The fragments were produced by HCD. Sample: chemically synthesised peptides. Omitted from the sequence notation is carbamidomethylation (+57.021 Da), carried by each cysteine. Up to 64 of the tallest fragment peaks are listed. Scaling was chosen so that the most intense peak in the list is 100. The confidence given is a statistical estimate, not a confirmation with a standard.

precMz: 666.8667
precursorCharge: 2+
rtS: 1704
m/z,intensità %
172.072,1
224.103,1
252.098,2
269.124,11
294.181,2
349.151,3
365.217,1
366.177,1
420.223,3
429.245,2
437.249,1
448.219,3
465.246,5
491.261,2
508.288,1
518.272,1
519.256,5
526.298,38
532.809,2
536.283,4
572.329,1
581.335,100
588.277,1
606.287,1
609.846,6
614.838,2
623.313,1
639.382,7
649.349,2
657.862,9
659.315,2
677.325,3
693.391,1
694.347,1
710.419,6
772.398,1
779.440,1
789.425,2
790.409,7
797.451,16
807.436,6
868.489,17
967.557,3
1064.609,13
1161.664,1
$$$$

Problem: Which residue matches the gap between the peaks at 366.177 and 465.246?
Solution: They sit 99.069 apart, and that matches valine (V) (residue mass 99.068).

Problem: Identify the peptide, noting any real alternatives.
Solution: NGPPVASALPPGGAK
Confidence: 0.99

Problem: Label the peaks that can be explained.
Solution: y13(2+) 581.335, y6 526.298, y10 868.489, y9 797.451, y12 1064.609, b3 269.124, parent-H2O(2+) 657.862, y7 639.382, b9-NH3 790.409, b9 807.436, y8 710.419, y14(2+) 609.846, b5 465.246, b6-NH3 519.256, b6 536.283, b5-NH3 448.219, b4-NH3 349.151, b8-NH3 677.325, y11 967.557, y5 429.245, b9-H2O 789.425, b3-NH3 252.098, int. PPV 294.181, y12(2+) 532.809, a6 508.288, b7-NH3 606.287, b2 172.072, y8-NH3 693.391, a5 437.249, b4 366.177, b7 623.313, y13-H2O(2+) 572.329, y9-H2O 779.440, y13 1161.664, b6-H2O 518.272, int. PPVA 365.217, b8 694.347

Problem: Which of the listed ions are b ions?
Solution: b2, b3, b4, b5, b6, b7, b8 and b9.